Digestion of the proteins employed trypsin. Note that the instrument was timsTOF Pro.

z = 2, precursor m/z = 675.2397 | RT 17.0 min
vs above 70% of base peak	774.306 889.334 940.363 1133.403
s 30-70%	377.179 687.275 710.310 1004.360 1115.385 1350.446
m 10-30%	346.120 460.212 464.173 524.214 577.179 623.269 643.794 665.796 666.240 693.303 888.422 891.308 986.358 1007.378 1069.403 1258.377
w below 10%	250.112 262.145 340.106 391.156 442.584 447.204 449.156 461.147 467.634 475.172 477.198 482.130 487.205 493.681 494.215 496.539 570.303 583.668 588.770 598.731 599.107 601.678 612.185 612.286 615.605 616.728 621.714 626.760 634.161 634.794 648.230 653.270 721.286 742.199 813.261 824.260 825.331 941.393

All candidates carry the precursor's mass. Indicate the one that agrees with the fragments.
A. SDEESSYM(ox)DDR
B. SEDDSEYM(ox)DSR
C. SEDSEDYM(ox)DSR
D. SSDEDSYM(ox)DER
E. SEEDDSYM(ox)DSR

Answer: E

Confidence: firm
What each peak is:
b3	346.120
y3	377.179
y4-CH4SO	460.212
b4	461.147
y8-H2O++	493.681
y4	524.214
parent-H2O++	666.240
y5	687.275
y6-CH4SO	710.310
y6	774.306
y7-CH4SO	825.331
y7	889.334
y8-CH4SO	940.363
y8-H2O	986.358
y8	1004.360
y9-CH4SO	1069.403
y9-H2O	1115.385
y9	1133.403